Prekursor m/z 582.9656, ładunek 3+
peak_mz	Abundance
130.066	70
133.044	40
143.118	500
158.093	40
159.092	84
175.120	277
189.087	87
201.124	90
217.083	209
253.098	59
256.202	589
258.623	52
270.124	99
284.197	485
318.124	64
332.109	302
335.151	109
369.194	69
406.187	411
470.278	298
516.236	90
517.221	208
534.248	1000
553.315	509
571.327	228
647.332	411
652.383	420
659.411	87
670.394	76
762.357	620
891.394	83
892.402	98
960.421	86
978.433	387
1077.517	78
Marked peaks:
y1 +R	175.120
y2 +C[Carbamidomethyl]	335.151
y3 +A	406.187
y4 +Q	534.248
y5 +I	647.332
y6 +D	762.357
y7 +E	891.394
y8 +S	978.433
b2 +[Carbamidomethyl]-LL	284.197
b3 +W	470.278
b4 +T	571.327
b5 +V	670.394
y1-NH3	158.093
y2-NH3	318.124
y4-H2O	516.236
y4-NH3	517.221
y8-H2O	960.421
b4-H2O	553.315
b5-H2O	652.383
a1	143.118
a2	256.202
SE-CO internal	189.087
TV internal	201.124
SE internal	217.083
SED internal	332.109
imm. C(cam)	133.044
imm. W	159.092
ID: [Carbamidomethyl]-LLWTVVSEDIQAC[Carbamidomethyl]R (75%)
Neutral mass: 1745.875 Da

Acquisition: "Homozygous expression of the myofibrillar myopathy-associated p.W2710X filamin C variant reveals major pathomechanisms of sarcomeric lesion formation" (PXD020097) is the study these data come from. The sample was taken from Mus musculus. The sample: material: soleus muscle fiber sarcoplasm, laser-microdissected; extract: tryptic digest. Digestion enzyme: trypsin. Recorded on Q Exactive.